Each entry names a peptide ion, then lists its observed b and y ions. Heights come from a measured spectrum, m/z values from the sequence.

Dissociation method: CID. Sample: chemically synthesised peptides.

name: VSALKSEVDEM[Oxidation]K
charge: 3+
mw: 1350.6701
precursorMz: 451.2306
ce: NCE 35
mz_array: [147.1128, 187.1077, 212.0990, 250.1656, 258.1448, 269.6125, 294.1482, 319.1467, 358.2029, 371.2289, 383.6680, 407.7371, 423.1908, 427.1840, 465.2505, 491.2315, 499.3239, 529.7719, 538.2177, 547.7736, 583.2921, 586.3559, 603.2896, 626.8081, 637.2861, 715.3985, 766.3287, 814.4669, 853.3608, 929.4938, 981.4557, 1058.5364]
intensity_array: [1, 151, 2, 1, 7, 7, 36, 14, 13, 12, 2, 18, 26, 10, 13, 56, 4, 13, 67, 167, 1000, 8, 5, 762, 24, 29, 4, 6, 16, 1, 1, 1]
ion: ["y1", "b2", "y3²⁺", "b5²⁺", "b3", "y4²⁺", "y2", "y5²⁺", "b7²⁺", "b4", "y6²⁺", "b8²⁺", "y3", "y7²⁺", "b9²⁺", "y8²⁺", "b5", "b10²⁺", "y4", "y9²⁺", "y10²⁺", "b6", "b11²⁺", "y11²⁺", "y5", "b7", "y6", "b8", "y7", "b9", "y8", "b10"]

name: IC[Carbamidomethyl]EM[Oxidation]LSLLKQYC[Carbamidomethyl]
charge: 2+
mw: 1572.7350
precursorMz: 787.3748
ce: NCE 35
mz_array: [274.1220, 342.1118, 403.1646, 456.2364, 470.1704, 512.7784, 550.2000, 552.7932, 586.2961, 598.2654, 616.8225, 650.8174, 663.2841, 698.3542, 711.3494, 730.8328, 750.3161, 824.4335, 863.4001, 911.4655, 976.4842, 1024.5496, 1104.5792, 1171.5850, 1232.6377, 1300.6276, 1395.7010, 1460.6582]
intensity_array: [61, 276, 42, 7, 100, 14, 173, 16, 12, 1000, 163, 27, 137, 498, 416, 90, 93, 219, 282, 418, 535, 112, 153, 148, 421, 177, 513, 5]
ion: ["b2", "y2", "b3", "y7²⁺", "y3", "y8²⁺", "b4", "b9²⁺", "y9²⁺", "y4", "b10²⁺", "y10²⁺", "b5", "b11²⁺", "y5", "y11²⁺", "b6", "y6", "b7", "y7", "b8", "y8", "b9", "y9", "b10", "y10", "b11", "y11"]

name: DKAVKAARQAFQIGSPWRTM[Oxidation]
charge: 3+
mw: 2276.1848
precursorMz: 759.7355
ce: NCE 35
mz_array: [244.1292, 267.1009, 305.1443, 307.1870, 315.1663, 353.6707, 397.1867, 414.2347, 420.7561, 423.2020, 482.2395, 484.7854, 520.3040, 542.3297, 546.2687, 593.8382, 609.2814, 613.3668, 619.8030, 655.3215, 657.8675, 684.4039, 706.3341, 714.4095, 719.3508, 742.9202, 786.4363, 793.3661, 797.4014, 832.9199, 834.9626, 840.5050, 850.3876, 868.4385, 928.0023, 932.4860, 963.4717, 968.5636, 982.0201, 1006.0529, 1017.5387, 1039.6007, 1056.5767, 1081.5862, 1091.5303, 1186.6691, 1238.5986, 1309.6357, 1314.7277, 1427.8118, 1437.6943, 1484.8333, 1571.8652]
intensity_array: [45, 17, 2, 3, 61, 81, 65, 149, 27, 47, 30, 26, 83, 89, 30, 176, 70, 77, 33, 28, 714, 101, 735, 1000, 52, 441, 735, 259, 103, 214, 64, 33, 860, 755, 54, 938, 310, 21, 587, 45, 683, 54, 77, 9, 91, 65, 54, 10, 20, 11, 7, 7, 5]
ion: ["b2", "y2", "y4²⁺", "b6²⁺", "b3", "y5²⁺", "y6²⁺", "b4", "b8²⁺", "y3", "y8²⁺", "b9²⁺", "b10²⁺", "b5", "y9²⁺", "b11²⁺", "y4", "b6", "y10²⁺", "y11²⁺", "b12²⁺", "b7", "y5", "b13²⁺", "y12²⁺", "b14²⁺", "b15²⁺", "y6", "y13²⁺", "y14²⁺", "b16²⁺", "b8", "y7", "y15²⁺", "b17²⁺", "y16²⁺", "y8", "b9", "y17²⁺", "b18²⁺", "y18²⁺", "b10", "b19²⁺", "y19²⁺", "y9", "b11", "y10", "y11", "b12", "b13", "y12", "b14", "b15"]

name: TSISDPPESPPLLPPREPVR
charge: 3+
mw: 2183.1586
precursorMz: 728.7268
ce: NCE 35
mz_array: [274.1874, 302.1711, 371.2401, 377.2219, 389.2031, 425.7483, 482.2903, 500.2827, 504.2300, 587.3588, 601.2828, 656.3839, 679.4012, 698.3356, 743.9225, 792.4489, 827.3781, 840.9752, 842.9489, 850.4894, 898.4887, 907.4702, 914.4102, 955.9965, 963.5734, 1005.5308, 1011.4630, 1042.0627, 1076.6575, 1173.7102, 1221.5997, 1270.7631, 1334.6838, 1357.7950, 1486.8376]
intensity_array: [1, 15, 16, 3, 12, 26, 3, 2, 146, 7, 15, 3, 42, 2, 5, 90, 20, 1000, 59, 3, 122, 3, 22, 2, 3, 4, 7, 1, 1, 1, 1, 1, 6, 1, 1]
ion: ["y2", "b3", "y3", "y6²⁺", "b4", "y7²⁺", "y8²⁺", "y4", "b5", "y10²⁺", "b6", "y5", "y12²⁺", "b7", "y13²⁺", "y14²⁺", "b8", "y15²⁺", "b16²⁺", "y7", "y16²⁺", "b17²⁺", "b9", "b18²⁺", "y8", "b19²⁺", "b10", "y19²⁺", "y9", "y10", "b12", "y11", "b13", "y12", "y13"]

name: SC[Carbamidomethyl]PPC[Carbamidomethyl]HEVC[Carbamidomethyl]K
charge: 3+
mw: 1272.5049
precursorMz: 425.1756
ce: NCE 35
mz_array: [147.1128, 248.0699, 268.1309, 307.1435, 336.6603, 345.1227, 370.1362, 406.2119, 416.6757, 442.1755, 465.2020, 484.1917, 513.7284, 535.2545, 564.2070, 593.7437, 672.3134, 739.2650, 832.3440, 929.3968, 967.3760]
intensity_array: [1, 241, 1, 1, 1, 3, 3, 6, 6, 1, 16, 1, 1000, 2, 1, 1, 1, 1, 1, 1, 1]
ion: ["y1", "b2", "y4²⁺", "y2", "y5²⁺", "b3", "b6²⁺", "y3", "y6²⁺", "b4", "y7²⁺", "b8²⁺", "y8²⁺", "y4", "b9²⁺", "y9²⁺", "y5", "b6", "y6", "y7", "b8"]

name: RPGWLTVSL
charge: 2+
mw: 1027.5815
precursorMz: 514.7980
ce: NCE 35
mz_array: [219.1339, 249.1346, 254.1611, 311.1826, 318.2024, 356.2005, 405.7347, 419.2500, 449.2507, 497.2619, 532.3341, 610.3460, 711.3937, 718.4134, 775.4349, 810.4621, 872.4876, 897.4941]
intensity_array: [568, 1, 108, 5, 72, 19, 100, 93, 749, 297, 89, 142, 203, 2, 32, 1000, 2, 287]
ion: ["y2", "b4²⁺", "b2", "b3", "y3", "b6²⁺", "b7²⁺", "y4", "b8²⁺", "b4", "y5", "b5", "b6", "y6", "y7", "b7", "y8", "b8"]

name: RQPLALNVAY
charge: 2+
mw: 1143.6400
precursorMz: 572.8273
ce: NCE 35
mz_array: [182.0812, 253.1183, 285.1670, 340.2161, 352.1867, 382.2197, 397.2376, 446.7718, 466.2296, 482.2903, 495.3038, 566.3409, 579.3137, 650.3508, 679.4250, 763.4349, 793.4679, 860.4876, 892.5363, 963.5734, 988.5462]
intensity_array: [47, 111, 43, 6, 17, 2, 41, 693, 31, 1000, 38, 36, 4, 14, 80, 1, 79, 34, 208, 93, 1]
ion: ["y1", "y2", "b2", "b6²⁺", "y3", "b3", "b7²⁺", "b8²⁺", "y4", "b9²⁺", "b4", "b5", "y5", "y6", "b6", "y7", "b7", "y8", "b8", "b9", "y9"]

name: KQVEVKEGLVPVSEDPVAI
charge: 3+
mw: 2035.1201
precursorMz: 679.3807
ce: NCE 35
mz_array: [203.1390, 243.1396, 257.1608, 302.2074, 356.2292, 399.2602, 421.2425, 449.7533, 485.2718, 506.2953, 514.2871, 555.8295, 584.3402, 604.3559, 643.3297, 653.8901, 697.4061, 712.4352, 726.9009, 730.3618, 761.9274, 776.4351, 819.4409, 829.4302, 841.4778, 867.9673, 890.4905, 898.4993, 917.5015, 926.4829, 953.0200, 1011.5833, 1025.5514, 1110.6517, 1138.6354, 1195.6569, 1306.7729, 1551.8628]
intensity_array: [29, 1, 1, 1, 6, 18, 1, 2, 4, 9, 12, 116, 34, 7, 11, 55, 8, 4, 5, 15, 34, 2, 167, 2, 5, 53, 2, 2, 1000, 87, 692, 2, 4, 4, 1, 1, 1, 1]
ion: ["y2", "b4²⁺", "b2", "y3", "b3", "y4", "b7²⁺", "b8²⁺", "b4", "b9²⁺", "y5", "b10²⁺", "b5", "b11²⁺", "y6", "b12²⁺", "b13²⁺", "b6", "y14²⁺", "y7", "b14²⁺", "y15²⁺", "b15²⁺", "y8", "b7", "b16²⁺", "y17²⁺", "b8", "b17²⁺", "y9", "b18²⁺", "b9", "y10", "b10", "y11", "y12", "b12", "y15"]

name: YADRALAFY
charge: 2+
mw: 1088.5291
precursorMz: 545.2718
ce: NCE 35
mz_array: [182.0812, 235.1077, 253.6215, 289.1401, 329.1496, 350.1347, 370.7081, 381.2007, 400.1867, 428.2216, 454.7349, 506.2358, 513.2708, 577.2729, 584.3079, 690.3569, 740.4090, 761.3940, 855.4359, 908.4625, 926.4730]
intensity_array: [275, 30, 1, 1, 637, 19, 1, 29, 177, 1, 425, 41, 35, 60, 11, 592, 24, 975, 120, 1000, 20]
ion: ["y1", "b2", "b4²⁺", "b5²⁺", "y2", "b3", "y6²⁺", "b7²⁺", "y3", "y7²⁺", "b8²⁺", "b4", "y4", "b5", "y5", "b6", "y6", "b7", "y7", "b8", "y8"]

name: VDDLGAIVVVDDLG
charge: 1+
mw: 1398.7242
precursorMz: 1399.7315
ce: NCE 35
mz_array: [443.2137, 500.2351, 518.2457, 571.2722, 617.3141, 684.3563, 716.3825, 783.4247, 829.4666, 882.4931, 900.5037, 957.5251, 981.5615, 1070.6093, 1096.5885, 1185.6361, 1211.6154, 1300.6631, 1324.6995]
intensity_array: [8, 3, 1, 22, 5, 110, 37, 281, 14, 390, 4, 5, 320, 16, 88, 10, 485, 1, 1000]
ion: ["b4", "b5", "y5", "b6", "y6", "b7", "y7", "b8", "y8", "b9", "y9", "y10", "b10", "y11", "b11", "y12", "b12", "y13", "b13"]

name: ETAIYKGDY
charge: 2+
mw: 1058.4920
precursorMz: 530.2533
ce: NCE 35
mz_array: [182.0812, 231.0975, 297.1081, 302.1347, 354.1296, 379.6896, 382.2029, 415.2082, 415.2187, 439.7163, 465.7320, 482.2245, 578.2820, 645.2878, 706.3770, 758.3719, 763.3985, 829.4091, 878.4254, 930.4567]
intensity_array: [72, 21, 15, 23, 16, 32, 1, 84, 84, 6, 8, 260, 7, 1000, 4, 86, 2, 104, 22, 2]
ion: ["y1", "b2", "y2", "b3", "y3", "y6²⁺", "b7²⁺", "y7²⁺", "b4", "b8²⁺", "y8²⁺", "y4", "b5", "y5", "b6", "y6", "b7", "y7", "b8", "y8"]